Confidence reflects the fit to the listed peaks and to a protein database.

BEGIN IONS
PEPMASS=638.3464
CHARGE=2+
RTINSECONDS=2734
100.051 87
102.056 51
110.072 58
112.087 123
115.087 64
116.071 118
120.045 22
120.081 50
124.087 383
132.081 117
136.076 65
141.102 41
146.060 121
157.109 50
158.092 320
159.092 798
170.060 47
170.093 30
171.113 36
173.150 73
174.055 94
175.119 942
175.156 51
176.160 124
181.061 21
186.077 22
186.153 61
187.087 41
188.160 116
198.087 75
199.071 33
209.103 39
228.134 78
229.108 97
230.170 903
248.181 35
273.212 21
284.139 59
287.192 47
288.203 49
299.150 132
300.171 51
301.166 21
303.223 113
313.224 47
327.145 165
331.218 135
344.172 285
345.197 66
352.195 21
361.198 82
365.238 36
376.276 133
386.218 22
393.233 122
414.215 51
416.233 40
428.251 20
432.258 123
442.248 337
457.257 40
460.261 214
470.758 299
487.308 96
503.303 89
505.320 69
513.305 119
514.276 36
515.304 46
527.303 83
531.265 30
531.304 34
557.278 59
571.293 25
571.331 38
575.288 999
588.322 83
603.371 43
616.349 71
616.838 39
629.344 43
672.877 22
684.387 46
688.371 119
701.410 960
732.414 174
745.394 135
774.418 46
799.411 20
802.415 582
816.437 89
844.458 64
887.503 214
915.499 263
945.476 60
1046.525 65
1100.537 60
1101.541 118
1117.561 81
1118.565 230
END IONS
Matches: {"(tmt)-TEDIGGLWR": 0.99}
PTMs: a TMT 6/10/11-plex tag on the N-terminus; Precursor error: -3.1 ppm; Bonds covered: 8 of 8; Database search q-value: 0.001; Measured neutral mass: 1274.678 Da
Ions assigned: 575.288 [b3]; 701.410 [y6]; 175.119 [y1]; 230.170 [cleaved tag]; 159.092 [imm W]; 802.415 [b6]; 442.248 [b2-H2O]; 158.092 [y1-NH3]; 344.172 [y2-NH3]; 915.499 [b7]; 887.503 [a7]; 460.261 [b2]; 331.218 [b1]; 745.394 [b5]; 112.087 [imm R-NH3]; 688.371 [b4]; 303.223 [a1]; 816.437 [y7]; 588.322 [y5]; 361.198 [y2]; 228.134 [internal IGG]; 945.476 [y8]; 557.278 [b3-H2O]; 414.215 [internal GGLW]; 300.171 [internal LW]; 102.056 [imm E]; 157.109 [y1-H2O]; 774.418 [a6]; 684.387 [y6-NH3]; 629.344 [prec-H2O++]; 457.257 [y3-NH3]; 171.113 [internal IG]; 514.276 [y4-NH3]; 531.304 [y4]; 799.411 [y7-NH3]

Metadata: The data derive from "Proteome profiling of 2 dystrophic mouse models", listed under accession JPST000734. The sample was obtained from Mus musculus. Enzymatic digestion was performed using trypsin. Instrument: Q Exactive, HCD.